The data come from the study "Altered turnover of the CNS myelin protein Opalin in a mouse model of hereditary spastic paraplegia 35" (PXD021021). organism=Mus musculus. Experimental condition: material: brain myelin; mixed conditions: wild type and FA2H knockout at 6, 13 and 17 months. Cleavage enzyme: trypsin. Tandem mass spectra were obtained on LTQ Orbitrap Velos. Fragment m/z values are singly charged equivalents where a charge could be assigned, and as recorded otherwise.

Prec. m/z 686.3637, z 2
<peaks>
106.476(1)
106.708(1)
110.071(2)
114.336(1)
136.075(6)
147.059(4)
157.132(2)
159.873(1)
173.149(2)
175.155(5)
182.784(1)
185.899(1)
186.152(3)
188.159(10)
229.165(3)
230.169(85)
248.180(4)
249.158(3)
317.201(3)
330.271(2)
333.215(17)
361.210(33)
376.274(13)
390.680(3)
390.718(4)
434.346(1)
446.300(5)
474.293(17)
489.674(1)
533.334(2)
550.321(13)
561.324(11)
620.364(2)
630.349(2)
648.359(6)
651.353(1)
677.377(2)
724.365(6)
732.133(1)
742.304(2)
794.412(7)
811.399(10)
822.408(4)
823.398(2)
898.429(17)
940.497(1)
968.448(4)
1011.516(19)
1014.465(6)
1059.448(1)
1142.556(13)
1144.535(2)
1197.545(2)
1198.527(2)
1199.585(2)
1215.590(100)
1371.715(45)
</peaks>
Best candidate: (+229.16)-MLSSC(+71.04)C(+71.04)K(+229.16)
Match confidence: 99%
Mods: a TMT 6/10/11-plex tag on the N-terminus, propionamide on C5, propionamide on C6 and a TMT 6/10/11-plex tag on K7
Error: +0.2 ppm
Backbone bonds with an ion: 6 of 6
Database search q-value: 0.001
Taxon: Mus musculus
Neutral mass: 1370.713 Da
Residues whose order the peaks leave open: none
Annotation:
230.169,cleaved tag
333.215,a1
361.210,b1
376.274,y1
446.300,a2
474.293,b2
533.334,a3
550.321,y2
561.324,b3
620.364,a4
630.349,b4-H2O
648.359,b4
724.365,y3
794.412,a5
811.399,y4
822.408,b5
898.429,y5
1011.516,y6
1371.715,p